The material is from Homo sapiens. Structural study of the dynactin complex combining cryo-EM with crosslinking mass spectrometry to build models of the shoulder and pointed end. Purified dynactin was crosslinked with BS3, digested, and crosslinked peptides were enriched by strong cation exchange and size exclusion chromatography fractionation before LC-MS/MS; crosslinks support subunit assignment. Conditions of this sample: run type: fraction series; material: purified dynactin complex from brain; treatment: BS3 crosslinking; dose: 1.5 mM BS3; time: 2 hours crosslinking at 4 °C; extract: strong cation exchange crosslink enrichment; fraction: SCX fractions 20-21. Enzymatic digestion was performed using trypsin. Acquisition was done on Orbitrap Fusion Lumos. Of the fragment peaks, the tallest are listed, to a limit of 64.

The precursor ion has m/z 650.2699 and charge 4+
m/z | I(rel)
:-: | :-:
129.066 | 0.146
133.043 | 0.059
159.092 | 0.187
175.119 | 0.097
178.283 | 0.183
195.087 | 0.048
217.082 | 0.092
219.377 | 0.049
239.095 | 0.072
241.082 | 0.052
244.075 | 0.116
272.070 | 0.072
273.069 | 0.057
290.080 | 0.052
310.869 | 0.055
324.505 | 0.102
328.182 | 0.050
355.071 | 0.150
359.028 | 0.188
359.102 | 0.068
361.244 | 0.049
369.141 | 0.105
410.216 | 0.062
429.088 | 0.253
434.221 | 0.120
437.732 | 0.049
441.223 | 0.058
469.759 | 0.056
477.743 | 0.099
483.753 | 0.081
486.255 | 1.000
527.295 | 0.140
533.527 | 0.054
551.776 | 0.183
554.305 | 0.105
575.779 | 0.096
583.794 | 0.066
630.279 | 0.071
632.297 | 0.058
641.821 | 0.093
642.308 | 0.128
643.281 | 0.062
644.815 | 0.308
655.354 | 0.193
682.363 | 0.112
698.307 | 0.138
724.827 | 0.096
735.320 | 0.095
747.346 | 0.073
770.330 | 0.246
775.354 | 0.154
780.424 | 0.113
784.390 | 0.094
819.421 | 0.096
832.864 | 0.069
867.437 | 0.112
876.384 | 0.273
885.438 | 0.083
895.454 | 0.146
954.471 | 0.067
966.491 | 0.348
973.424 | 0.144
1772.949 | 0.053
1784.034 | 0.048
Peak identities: 175.119 = y1, 437.732 = y8++, 486.255 = y9++, 324.505 = y9+++, 551.776 = y10++, 644.815 = y11++, 724.827 = y12++, 775.354 = y13++, 832.864 = y14++, 876.384 = y15++, 630.279 = y16+++, 973.424 = y17++, 698.307 = y18+++, 770.330 = y20+++, 290.080 = b2, 954.471 = y9-NH3, 477.743 = y9-NH3++, 272.070 = b2-H2O, 359.102 = b3-H2O, 195.087 = internal-GH, 217.082 = internal-SE, 133.043 = Imm-C(cam), 159.092 = Imm-W
First choice: EC[+57.0215]SEFGHSDTC[+57.0215]WMPGQSSPSRR - 99%
Mass error: +0.9 ppm
Share of listed intensity explained: 46%
Precursor neutral mass: 2597.050 Da
Residues whose order the peaks leave open: E1-C2, S3-E4, G15-R21